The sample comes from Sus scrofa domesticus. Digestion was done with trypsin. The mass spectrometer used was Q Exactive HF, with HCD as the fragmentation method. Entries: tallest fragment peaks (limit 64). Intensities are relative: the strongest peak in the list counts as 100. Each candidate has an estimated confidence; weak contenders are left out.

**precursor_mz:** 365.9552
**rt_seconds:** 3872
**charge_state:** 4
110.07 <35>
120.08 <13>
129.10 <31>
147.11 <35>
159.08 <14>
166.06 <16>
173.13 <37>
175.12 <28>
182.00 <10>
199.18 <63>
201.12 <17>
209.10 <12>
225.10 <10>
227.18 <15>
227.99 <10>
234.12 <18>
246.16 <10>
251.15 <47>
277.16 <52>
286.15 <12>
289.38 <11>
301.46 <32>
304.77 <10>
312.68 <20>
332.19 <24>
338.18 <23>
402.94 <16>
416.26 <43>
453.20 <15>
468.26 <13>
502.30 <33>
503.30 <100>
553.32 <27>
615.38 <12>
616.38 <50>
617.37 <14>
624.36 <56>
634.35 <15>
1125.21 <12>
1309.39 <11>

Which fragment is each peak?
- 175.12: y1+
- 416.26: y3+
- 553.32: y4+
- 277.16: y4++
- 624.36: y5+
- 312.68: y5++
- 251.15: b2+
- 338.18: b3+
- 286.15: y2-NH3+
- 453.20: int HSLD
- 110.07: imm H

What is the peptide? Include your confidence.
LHSLDASIAHLQR [99%]

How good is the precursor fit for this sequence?
The computed m/z is 365.9547; the error is therefore +1.5 ppm.

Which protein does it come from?
Laminin subunit alpha-5 (A0A480YRQ6), residues 2212 to 2224; the same sequence is also encoded elsewhere (other genes: 17).

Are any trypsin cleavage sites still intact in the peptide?
None present.